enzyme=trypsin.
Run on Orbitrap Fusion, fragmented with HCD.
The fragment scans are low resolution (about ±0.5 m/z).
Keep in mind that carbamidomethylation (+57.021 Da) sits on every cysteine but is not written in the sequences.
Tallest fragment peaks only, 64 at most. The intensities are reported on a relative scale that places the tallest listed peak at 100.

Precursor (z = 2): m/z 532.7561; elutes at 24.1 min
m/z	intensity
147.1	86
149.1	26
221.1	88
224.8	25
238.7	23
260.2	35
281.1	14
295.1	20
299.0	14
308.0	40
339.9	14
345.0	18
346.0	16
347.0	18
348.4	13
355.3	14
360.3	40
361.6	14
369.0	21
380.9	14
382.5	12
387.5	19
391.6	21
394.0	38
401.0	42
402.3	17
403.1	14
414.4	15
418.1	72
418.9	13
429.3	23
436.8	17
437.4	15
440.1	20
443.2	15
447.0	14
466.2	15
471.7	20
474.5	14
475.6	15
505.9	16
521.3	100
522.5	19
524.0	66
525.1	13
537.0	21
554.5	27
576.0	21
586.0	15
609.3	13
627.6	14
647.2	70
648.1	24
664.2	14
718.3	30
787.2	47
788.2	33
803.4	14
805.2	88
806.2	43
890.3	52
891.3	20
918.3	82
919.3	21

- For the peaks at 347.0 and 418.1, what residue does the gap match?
  It works out to 71.1, which fits alanine (A) (residue mass 71.0).

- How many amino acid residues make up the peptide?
  Its length is 9 residues.

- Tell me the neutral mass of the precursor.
  Neutral mass = 2 × (m/z − 1.00728) = 1063.498 Da.

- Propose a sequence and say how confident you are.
  REDMDASLK, 0.99

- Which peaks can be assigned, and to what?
  147.1 -> y1, 260.2 -> y2, 347.0 -> y3, 401.0 -> b3, 418.1 -> y4, 524.0 -> precursor-H2O^2, 647.2 -> b5, 648.1 -> b5 13C, 664.2 -> y6, 718.3 -> b6, 787.2 -> b7-H2O, 805.2 -> b7, 806.2 -> b7 13C, 918.3 -> b8, 919.3 -> b8 13C

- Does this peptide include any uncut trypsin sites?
  Uncut after R1; total 1.